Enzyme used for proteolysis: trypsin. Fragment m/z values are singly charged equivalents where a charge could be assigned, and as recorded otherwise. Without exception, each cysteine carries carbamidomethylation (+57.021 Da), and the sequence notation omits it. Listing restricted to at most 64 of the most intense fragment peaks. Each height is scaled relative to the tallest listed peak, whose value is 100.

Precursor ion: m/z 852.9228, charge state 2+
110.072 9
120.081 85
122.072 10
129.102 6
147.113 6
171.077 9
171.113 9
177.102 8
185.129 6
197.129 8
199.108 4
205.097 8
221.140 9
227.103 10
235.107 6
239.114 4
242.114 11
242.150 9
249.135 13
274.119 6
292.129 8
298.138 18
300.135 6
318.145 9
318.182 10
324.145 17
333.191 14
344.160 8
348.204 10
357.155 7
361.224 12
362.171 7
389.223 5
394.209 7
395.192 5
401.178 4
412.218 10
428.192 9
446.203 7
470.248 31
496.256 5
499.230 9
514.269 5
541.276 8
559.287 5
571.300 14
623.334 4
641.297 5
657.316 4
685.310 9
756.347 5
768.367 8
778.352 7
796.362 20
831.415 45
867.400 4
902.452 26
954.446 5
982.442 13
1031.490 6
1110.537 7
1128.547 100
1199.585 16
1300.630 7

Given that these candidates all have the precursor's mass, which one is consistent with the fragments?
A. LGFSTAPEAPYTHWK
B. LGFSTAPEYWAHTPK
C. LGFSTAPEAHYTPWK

A, namely LGFSTAPEAPYTHWK. Match counts for b and y ions: 12 for A, 8 for B and 10 for C.

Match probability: 0.99
Fragment ions: 1128.547: y9; 120.081: F immonium; 831.415: y6; 470.248: y3; 902.452: y7; 298.138: int APE; 324.145: int HW; 1199.585: y10; 333.191: y2; 571.300: y4; 227.103: int PE; 318.182: b3; 499.230: int PYTH; 171.113: b2; 685.310: int PYTHW; 110.072: H immonium; 205.097: int GF; 177.102: int GF-CO; 292.129: int GFS; 344.160: int PYT-H2O; 362.171: int PYT; 1300.630: y11; 1110.537: y9-H2O; 129.102: y1-H2O; 235.107: int FS; 147.113: y1; 1031.490: y8; 274.119: int GFS-H2O; 395.192: int PEAP; 559.287: b6-H2O; 239.114: int TH; 199.108: int PE-CO